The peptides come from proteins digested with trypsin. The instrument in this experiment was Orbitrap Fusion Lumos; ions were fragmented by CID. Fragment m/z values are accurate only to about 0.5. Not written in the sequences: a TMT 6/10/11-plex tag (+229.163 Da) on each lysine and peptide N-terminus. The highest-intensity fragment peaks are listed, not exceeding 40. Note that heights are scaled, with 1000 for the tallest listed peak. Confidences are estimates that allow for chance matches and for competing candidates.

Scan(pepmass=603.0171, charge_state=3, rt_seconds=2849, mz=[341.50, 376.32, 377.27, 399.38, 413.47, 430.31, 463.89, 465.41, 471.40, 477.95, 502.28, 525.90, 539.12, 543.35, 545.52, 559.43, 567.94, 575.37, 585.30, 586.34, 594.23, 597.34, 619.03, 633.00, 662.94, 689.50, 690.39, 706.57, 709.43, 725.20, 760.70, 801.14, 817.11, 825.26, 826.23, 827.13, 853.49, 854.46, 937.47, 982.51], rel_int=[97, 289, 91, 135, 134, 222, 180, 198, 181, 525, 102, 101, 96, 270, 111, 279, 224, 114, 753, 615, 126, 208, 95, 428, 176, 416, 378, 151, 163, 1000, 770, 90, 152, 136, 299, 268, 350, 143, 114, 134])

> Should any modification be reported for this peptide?
No modifications to list.

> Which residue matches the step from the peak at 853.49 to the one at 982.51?
Difference 129.02, in line with glutamate (E) (residue mass 129.04).

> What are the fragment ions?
{"413.47": "b5++", "430.31": "y4", "477.95": "b6++", "543.35": "y5", "559.43": "b7++", "597.34": "precursor-H2O+++", "633.00": "b8++", "662.94": "y11++", "689.50": "b9++", "709.43": "b4-NH3", "725.20": "b10++", "760.70": "b11++", "817.11": "b12++", "853.49": "y7", "854.46": "y7 M+1", "982.51": "y8"}

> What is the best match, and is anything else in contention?
1. RPGWVEYFIAALR (confidence 99%)

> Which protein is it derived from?
Mitochondrial antiviral-signaling protein (MAVS, Q7Z434), residues 65 to 77.

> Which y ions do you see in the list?
y4, y5, y7, y8 and y11.

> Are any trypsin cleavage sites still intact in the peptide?
No, none.

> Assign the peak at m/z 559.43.
m/z 559.43 is assigned as b7++, that is, the first 7 residues (RPGWVEY), charge 2+.